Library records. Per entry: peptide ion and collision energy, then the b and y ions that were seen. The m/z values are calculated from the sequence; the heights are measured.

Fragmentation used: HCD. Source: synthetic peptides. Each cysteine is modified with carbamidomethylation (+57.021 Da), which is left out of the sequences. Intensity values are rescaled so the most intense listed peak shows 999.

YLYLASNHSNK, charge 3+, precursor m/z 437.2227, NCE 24
"147.11","49" y1
"261.16","24" y2
"277.15","646" b2
"343.66","49" y6++
"348.19","85" y3
"379.18","256" y7++
"435.73","341" y8++
"440.22","37" b3
"485.25","61" y4
"517.26","999" y9++
"573.80","219" y10++
"599.29","37" y5
"686.32","231" y6
"757.36","743" y7
"870.44","158" y8

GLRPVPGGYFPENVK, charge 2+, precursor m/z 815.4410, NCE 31
"147.11","260" y1
"246.18","130" y2
"327.21","240" b3
"360.22","190" y3
"449.25","20" b9++
"522.78","60" b10++
"523.34","210" b5
"554.28","50" y10++
"571.31","20" b11++
"586.32","410" y5
"635.83","40" b12++
"692.85","80" b13++
"730.39","20" y13++
"733.39","90" y6
"734.43","50" b8
"742.39","210" b14++
"897.49","300" b9
"1044.56","999" b10
"1107.55","190" y10
"1270.66","220" b12
"1303.67","120" y12
"1384.70","210" b13
"1483.77","130" b14

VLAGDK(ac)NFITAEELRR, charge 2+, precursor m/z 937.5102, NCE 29
"175.12","140" y1
"213.16","80" b2
"284.20","10" b3
"444.30","60" y3
"456.25","10" b5
"567.82","10" y9++
"573.35","50" y4
"624.84","30" y10++
"709.89","999" y11++
"767.40","50" y12++
"773.43","20" y6
"795.92","80" y13++
"831.43","150" y14++
"874.47","40" y7
"887.46","30" b8
"887.98","50" y15++
"987.56","30" y8
"1000.55","20" b9
"1134.63","10" y9
"1699.90","30" b15

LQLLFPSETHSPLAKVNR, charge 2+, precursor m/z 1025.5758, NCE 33
"175.12","80" y1
"242.15","649" b2
"289.16","40" y2
"355.23","629" b3
"388.23","40" y3
"468.32","110" b4
"511.30","10" y9++
"516.33","50" y4
"561.82","20" y10++
"587.36","50" y5
"615.39","20" b5
"626.34","20" y11++
"669.86","30" y12++
"718.39","400" y13++
"791.92","230" y14++
"797.50","230" y7
"848.46","70" y15++
"884.53","190" y8
"905.00","80" y16++
"1021.59","110" y9
"1122.64","140" y10
"1251.68","40" y11
"1253.65","20" b11
"1338.71","90" y12
"1435.77","999" y13
"1582.83","240" y14
"1695.92","60" y15
"1809.00","40" y16

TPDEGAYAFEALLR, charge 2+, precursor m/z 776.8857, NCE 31
"175.12","350" y1
"199.11","225" b2
"314.13","475" b3
"401.29","150" y3
"443.18","325" b4
"472.32","225" y4
"601.37","175" y5
"726.36","649" y13++
"748.44","649" y6
"819.47","874" y7
"982.54","999" y8
"1053.57","325" y9
"1110.59","774" y10
"1239.64","300" y11
"1354.66","425" y12

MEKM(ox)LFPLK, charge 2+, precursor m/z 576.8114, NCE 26
"147.11","549" y1
"260.20","100" y2
"261.09","300" b2
"357.25","859" y3
"389.19","80" b3
"446.77","999" y7++
"447.22","80" b7++
"504.32","290" y4
"511.29","260" y8++
"536.22","70" b4
"617.40","140" y5
"649.30","130" b5
"764.44","460" y6
"796.37","500" b6
"892.53","589" y7
"1006.51","300" b8
"1021.58","240" y8

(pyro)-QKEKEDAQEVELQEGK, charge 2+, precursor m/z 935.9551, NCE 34
"147.11","230" y1
"204.13","999" y2
"240.13","829" b2
"333.18","739" y3
"369.18","490" b3
"461.24","619" y4
"470.72","20" b8++
"497.27","360" b4
"535.24","80" b9++
"574.32","689" y5
"584.78","70" b10++
"626.31","410" b5
"649.30","140" b11++
"703.36","599" y6
"705.84","40" b12++
"741.34","470" b6
"751.87","200" y13++
"802.43","340" y7
"812.38","350" b7
"816.39","70" y14++
"834.39","40" b14++
"931.47","270" y8
"940.44","300" b8
"1059.53","170" y9
"1069.48","320" b9
"1130.57","280" y10
"1168.55","320" b10
"1245.60","310" y11
"1297.59","340" b11
"1374.64","240" y12
"1410.67","210" b12
"1502.73","70" y13
"1538.73","140" b13
"1667.78","80" b14

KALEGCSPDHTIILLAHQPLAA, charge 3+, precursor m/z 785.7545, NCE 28
"161.09","226" y2
"200.14","113" b2
"274.18","75" y3
"313.22","94" b3
"371.23","999" y4
"442.27","113" b4
"499.29","170" y5
"548.25","453" b10++
"598.77","943" b11++
"636.35","151" y6
"655.31","528" b12++
"659.32","57" b6
"707.38","170" y7
"711.86","603" b13++
"746.35","75" b7
"768.40","547" b14++
"820.47","170" y8
"824.94","320" b15++
"860.46","358" b16++
"928.99","453" y17++
"933.55","207" y9
"957.50","75" y18++
"958.43","207" b9
"993.02","716" b18++
"1022.02","75" y19++
"1046.64","245" y10
"1078.56","94" y20++
"1095.49","57" b10
"1098.09","170" b20++
"1114.08","94" y21++
"1133.60","38" b21++
"1159.72","94" y11
"1260.77","57" y12

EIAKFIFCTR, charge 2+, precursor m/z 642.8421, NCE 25
"243.13","182" b2
"314.17","91" b3
"436.20","91" y3
"442.27","91" b4
"486.26","363" y7++
"521.78","726" y8++
"578.32","182" y9++
"583.27","454" y4
"589.33","182" b5
"696.35","545" y5
"702.42","91" b6
"843.42","999" y6
"971.51","182" y7
"1042.55","182" y8

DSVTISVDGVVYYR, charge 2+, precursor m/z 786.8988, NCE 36
"175.12","340" y1
"203.07","250" b2
"302.13","110" b3
"338.18","100" y2
"403.18","190" b4
"501.25","120" y3
"600.31","120" y4
"699.38","20" y5
"756.40","889" y6
"871.43","430" y7
"970.50","270" y8
"1057.53","999" y9
"1170.62","300" y10
"1271.66","230" y11